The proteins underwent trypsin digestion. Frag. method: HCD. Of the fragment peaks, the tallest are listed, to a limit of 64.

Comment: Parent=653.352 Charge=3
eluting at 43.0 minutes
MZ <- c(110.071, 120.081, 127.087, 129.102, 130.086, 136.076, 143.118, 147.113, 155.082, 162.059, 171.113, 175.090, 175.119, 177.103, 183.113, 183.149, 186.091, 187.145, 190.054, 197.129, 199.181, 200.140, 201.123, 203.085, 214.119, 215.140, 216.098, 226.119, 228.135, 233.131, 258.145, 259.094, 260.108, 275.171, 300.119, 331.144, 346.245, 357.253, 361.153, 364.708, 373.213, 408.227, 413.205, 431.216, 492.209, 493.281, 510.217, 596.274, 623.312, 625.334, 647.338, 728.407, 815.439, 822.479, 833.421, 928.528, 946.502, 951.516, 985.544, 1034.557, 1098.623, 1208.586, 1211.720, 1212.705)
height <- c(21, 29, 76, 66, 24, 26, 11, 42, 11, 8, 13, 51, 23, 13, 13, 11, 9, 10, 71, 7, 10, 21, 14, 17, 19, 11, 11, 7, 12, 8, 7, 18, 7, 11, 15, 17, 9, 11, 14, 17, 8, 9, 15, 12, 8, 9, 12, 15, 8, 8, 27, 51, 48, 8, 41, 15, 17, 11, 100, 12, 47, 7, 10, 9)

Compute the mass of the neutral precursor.
Neutral mass: 1957.034 Da; formula: (m/z − 1.00728) × 3.

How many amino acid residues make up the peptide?
It contains 18 residues.

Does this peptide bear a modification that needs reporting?
No, none.

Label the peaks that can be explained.
- 175.119: y1 +R
- 728.407: y6
- 364.708: y6²⁺
- 815.439: y7 +S
- 408.227: y7²⁺
- 928.528: y8 +L
- 985.544: y9 +G
- 493.281: y9²⁺
- 1098.623: y10 +I
- 1211.720: y11 +L
- 203.085: b2 +AM
- 331.144: b3 +Q
- 175.090: a2
- 647.338: parent-H2O³⁺
- 258.145: int. GLS
- 431.216: int. DTTL

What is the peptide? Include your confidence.
AMQVDTTLIGLSPQEAKR [99%]

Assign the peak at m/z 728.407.
The peak at m/z 728.407 comes from y6, that is, the last 6 residues (PQEAKR), charge 1+.